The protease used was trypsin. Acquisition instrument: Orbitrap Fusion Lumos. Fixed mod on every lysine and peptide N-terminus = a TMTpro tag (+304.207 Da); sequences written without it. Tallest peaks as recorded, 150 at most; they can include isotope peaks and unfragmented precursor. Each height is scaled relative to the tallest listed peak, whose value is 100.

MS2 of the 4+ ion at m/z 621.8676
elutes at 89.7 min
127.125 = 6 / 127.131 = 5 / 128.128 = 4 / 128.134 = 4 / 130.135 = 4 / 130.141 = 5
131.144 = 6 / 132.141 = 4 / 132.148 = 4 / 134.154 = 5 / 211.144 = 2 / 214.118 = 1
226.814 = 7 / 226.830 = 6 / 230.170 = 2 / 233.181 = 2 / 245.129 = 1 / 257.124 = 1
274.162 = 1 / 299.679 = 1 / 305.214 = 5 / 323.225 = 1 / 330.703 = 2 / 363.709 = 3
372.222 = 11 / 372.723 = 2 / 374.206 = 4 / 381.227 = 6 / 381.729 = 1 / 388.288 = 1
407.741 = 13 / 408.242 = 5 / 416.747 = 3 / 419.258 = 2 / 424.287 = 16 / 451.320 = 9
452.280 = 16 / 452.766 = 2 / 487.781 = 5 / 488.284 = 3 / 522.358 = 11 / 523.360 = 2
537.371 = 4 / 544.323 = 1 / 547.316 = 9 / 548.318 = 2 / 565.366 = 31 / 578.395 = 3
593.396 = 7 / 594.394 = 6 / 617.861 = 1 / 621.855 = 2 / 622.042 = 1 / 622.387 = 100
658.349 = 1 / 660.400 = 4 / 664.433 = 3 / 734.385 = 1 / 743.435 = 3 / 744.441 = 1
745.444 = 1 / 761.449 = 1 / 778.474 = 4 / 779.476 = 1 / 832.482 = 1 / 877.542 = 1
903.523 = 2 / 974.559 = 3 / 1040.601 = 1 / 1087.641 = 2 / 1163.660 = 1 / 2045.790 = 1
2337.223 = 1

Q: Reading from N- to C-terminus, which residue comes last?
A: K, that is, lysine.

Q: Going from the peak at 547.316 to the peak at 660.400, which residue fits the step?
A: The observed gap, 113.084, agrees with the residue mass of leucine or isoleucine (L/I), 113.084.

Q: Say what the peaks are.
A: 451.32 (y1 +K), 522.36 (y2 +A), 593.40 (y3 +A), 664.43 (y4 +A), 778.47 (y5 +N), 877.54 (y6 +V), 1040.60 (y7 +Y), 419.26 (b1 +N), 547.32 (b2 +Q), 660.40 (b3 +L), 761.45 (b4 +T), 832.48 (b5 +A), 903.52 (b6 +A), 974.56 (b7 +A), 1087.64 (b8 +L), 381.23 (y5-17^2), 743.44 (b4-18), 214.12 (internal AAA), 257.12 (internal NAA), 374.21 (internal PLY), 305.21 (tag ion), 127.13 (reporter), 127.13 (reporter), 128.13 (reporter), 128.13 (reporter), 130.14 (reporter), 130.14 (reporter), 131.14 (reporter), 132.14 (reporter), 132.15 (reporter), 134.15 (reporter), 381.73 (y5-17^2 isotope), 523.36 (y2 isotope), 548.32 (b2 isotope), 744.44 (b4-18 isotope), 779.48 (y5 isotope)

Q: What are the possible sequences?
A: NQLTAAALFPLYVNAAAK
Match confidence: confident, 99%

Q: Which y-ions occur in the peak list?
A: y1, y2, y3, y4, y5, y6 and y7.